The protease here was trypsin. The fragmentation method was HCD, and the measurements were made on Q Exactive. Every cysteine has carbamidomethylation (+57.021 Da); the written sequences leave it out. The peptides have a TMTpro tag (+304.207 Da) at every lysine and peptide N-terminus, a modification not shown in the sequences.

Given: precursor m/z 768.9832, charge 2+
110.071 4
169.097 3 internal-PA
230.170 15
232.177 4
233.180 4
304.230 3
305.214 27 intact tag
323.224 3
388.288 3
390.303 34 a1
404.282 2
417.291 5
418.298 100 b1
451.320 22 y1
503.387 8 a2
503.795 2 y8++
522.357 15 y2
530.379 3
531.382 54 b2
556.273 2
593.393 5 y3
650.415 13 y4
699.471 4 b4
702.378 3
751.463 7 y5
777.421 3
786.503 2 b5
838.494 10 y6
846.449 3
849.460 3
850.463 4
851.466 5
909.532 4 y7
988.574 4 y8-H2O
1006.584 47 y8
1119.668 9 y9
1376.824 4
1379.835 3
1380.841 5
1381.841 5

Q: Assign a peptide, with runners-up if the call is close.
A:
1. IIPASTGAAK (prob. 0.99)

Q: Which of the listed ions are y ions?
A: y1, y2, y3, y4, y5, y6, y7, y8 and y9.

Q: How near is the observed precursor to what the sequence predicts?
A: m/z calculated: 768.9839. Resulting error: -0.9 ppm.

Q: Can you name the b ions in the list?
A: b1, b2, b4 and b5.